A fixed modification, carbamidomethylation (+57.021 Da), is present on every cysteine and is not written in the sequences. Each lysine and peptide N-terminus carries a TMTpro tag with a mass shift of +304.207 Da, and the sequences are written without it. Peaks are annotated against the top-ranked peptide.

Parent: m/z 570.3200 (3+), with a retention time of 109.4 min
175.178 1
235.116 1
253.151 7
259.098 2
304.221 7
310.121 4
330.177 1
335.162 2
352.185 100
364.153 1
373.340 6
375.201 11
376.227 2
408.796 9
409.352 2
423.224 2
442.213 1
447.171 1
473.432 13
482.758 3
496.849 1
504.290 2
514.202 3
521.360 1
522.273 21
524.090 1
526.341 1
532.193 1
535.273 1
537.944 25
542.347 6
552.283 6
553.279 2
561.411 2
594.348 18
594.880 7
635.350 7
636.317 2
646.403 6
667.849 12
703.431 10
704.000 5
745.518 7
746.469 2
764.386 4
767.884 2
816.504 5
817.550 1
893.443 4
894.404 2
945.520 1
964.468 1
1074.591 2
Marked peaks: 375.201 (y3) | 482.758 (y8++) | 522.273 (y4) | 635.350 (y5) | 646.403 (b3) | 764.386 (y6) | 816.504 (b5) | 893.443 (y7) | 945.520 (b6) | 964.468 (y8) | 1074.591 (b7)
Hits: {"VLEVAEELFAER": "near certain, 99%"}
PTMs: only the fixed ones; Theoretical neutral mass: 1707.9368 Da; Error: +0.8 ppm; Share of listed intensity explained: 19%; Cleavages seen: 7 of 11; Species: Streptomyces formicae; Order not shown by the fragments: V1-E3, A10-R12

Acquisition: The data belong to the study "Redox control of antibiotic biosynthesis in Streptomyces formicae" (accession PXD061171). The biological source of the sample is Streptomyces formicae. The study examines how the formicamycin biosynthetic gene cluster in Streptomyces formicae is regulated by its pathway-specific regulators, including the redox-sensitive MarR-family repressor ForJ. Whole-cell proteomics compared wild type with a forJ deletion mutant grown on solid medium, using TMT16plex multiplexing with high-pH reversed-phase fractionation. The sample: material: whole-cell biomass; medium: SFM agar; time: 5 days growth. Protein digestion was performed with trypsin. Precursors were fragmented using CID; instrument: Orbitrap Eclipse.